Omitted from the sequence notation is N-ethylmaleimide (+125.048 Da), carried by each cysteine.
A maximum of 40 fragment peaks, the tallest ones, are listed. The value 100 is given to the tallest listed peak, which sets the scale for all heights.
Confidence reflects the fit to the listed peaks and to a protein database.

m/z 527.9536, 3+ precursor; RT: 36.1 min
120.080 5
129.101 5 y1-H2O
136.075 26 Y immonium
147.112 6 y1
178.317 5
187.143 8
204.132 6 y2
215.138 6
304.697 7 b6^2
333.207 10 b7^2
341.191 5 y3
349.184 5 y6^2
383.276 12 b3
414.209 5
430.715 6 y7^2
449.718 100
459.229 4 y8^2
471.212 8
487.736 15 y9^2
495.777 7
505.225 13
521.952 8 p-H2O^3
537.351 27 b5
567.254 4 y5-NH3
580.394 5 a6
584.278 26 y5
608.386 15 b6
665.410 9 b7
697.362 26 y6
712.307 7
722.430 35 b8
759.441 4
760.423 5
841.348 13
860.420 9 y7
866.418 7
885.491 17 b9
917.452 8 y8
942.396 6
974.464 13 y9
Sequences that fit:
- RILPGAGGYLNEHGK (0.99)
Modifications: none
Cleavages seen: 10 of 14
Residues the ladder does not order: R1-L3, P4-G5, N11-E12

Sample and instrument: The study covers Yarrowia lipolytica and Rhodotorula toruloides. Conditions of this sample: strain: IFO0880; material: cells; method: label-free data-dependent acquisition, Orbitrap Fusion Lumos. The proteins had been digested by trypsin. Ion dissociation was performed by HCD.